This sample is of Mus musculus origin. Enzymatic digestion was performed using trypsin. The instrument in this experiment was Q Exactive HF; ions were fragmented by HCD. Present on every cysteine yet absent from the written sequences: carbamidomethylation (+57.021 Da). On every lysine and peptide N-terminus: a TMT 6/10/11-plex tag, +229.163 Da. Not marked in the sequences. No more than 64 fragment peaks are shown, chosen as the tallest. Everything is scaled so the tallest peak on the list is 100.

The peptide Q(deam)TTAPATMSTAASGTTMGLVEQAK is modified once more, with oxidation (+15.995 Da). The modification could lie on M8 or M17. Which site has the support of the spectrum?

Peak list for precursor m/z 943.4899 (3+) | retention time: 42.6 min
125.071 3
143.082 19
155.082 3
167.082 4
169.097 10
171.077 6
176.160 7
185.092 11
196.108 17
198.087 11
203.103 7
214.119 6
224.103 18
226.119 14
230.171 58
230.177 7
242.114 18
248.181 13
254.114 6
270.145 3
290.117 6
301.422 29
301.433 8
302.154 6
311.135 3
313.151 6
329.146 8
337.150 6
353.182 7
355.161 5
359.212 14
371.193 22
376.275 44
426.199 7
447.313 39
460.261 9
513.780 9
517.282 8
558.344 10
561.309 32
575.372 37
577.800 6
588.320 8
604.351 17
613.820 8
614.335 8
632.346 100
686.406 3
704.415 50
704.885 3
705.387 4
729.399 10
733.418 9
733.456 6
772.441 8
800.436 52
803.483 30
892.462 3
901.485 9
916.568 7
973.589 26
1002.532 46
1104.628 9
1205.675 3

M8 is the modified position, so the peptide reads Q(deam)TTAPATM(ox)STAASGTTMGLVEQAK. The site that agrees with y8 at 1104.628 and y9 at 1205.675 is M8 and not M17.

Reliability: confident
Labelled peaks:
143.082,internal AA
169.097,internal AP
185.092,internal TT-H2O
203.103,internal TT
230.171,tag ion
270.145,internal TAP
290.117,internal TMG
302.154,internal MGL
311.135,internal EQA-H2O
329.146,internal EQA
359.212,b1
371.193,internal TTAP
376.275,y1
447.313,y2
460.261,b2
558.344,y3-NH3
561.309,b3
575.372,y3
604.351,a4
614.335,b4-H2O
632.346,b4
686.406,y4-H2O
704.415,y4
729.399,b5
772.441,a6
800.436,b6
803.483,y5
901.485,b7
916.568,y6
973.589,y7
1104.628,y8
1205.675,y9